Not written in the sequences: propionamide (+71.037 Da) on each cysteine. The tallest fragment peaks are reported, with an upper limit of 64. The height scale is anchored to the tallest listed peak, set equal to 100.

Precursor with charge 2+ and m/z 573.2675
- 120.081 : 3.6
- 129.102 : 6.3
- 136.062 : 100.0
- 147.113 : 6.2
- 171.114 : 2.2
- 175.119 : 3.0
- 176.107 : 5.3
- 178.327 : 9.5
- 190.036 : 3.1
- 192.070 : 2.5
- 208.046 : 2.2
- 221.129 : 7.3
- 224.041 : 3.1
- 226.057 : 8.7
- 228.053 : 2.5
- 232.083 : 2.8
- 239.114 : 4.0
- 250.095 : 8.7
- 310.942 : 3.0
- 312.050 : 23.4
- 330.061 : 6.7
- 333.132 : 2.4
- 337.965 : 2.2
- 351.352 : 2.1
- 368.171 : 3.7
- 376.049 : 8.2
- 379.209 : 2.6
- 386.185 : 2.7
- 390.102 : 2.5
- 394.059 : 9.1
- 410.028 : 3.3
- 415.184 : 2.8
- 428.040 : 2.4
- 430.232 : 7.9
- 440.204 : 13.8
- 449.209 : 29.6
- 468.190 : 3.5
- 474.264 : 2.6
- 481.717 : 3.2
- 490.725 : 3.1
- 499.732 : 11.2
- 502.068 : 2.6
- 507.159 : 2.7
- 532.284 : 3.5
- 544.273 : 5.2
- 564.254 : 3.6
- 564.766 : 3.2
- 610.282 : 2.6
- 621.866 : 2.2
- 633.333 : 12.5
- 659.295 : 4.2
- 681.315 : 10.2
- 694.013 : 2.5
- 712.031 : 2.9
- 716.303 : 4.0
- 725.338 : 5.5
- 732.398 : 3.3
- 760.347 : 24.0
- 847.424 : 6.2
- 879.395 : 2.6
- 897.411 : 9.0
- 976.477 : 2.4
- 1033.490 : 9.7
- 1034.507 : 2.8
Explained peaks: 147.113 -> y1 +K, 430.232 -> y4 +PGE, 544.273 -> y5 +N, 659.295 -> y6 +D, 760.347 -> y7 +T, 897.411 -> y8 +H, 449.209 -> y8++, 499.732 -> y9++ +T, 386.185 -> b3 +FTH, 716.303 -> b6 +TDN, 129.102 -> y1-H2O, 879.395 -> y8-H2O, 440.204 -> y8-H2O++, 490.725 -> y9-H2O++, 368.171 -> b3-H2O, 221.129 -> a2, 564.254 -> parent-H2O++, 120.081 -> imm F
Interpretation: FTHTDNPGEK (0.99)
Formula: C49H72N14O18
Error: +4.8 ppm
Bond coverage: 7 of 9
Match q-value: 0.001
Peptide ends: one end was not made by the enzyme

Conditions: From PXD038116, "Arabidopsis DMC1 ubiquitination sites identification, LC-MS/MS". Sample conditions: organism: Arabidopsis thaliana; material: recombinant DMC1 protein purified from Escherichia coli; treatment: in vitro ubiquitination assay. Proteins were digested with trypsin. The mass spectrometer used for acquisition was Orbitrap Fusion Lumos.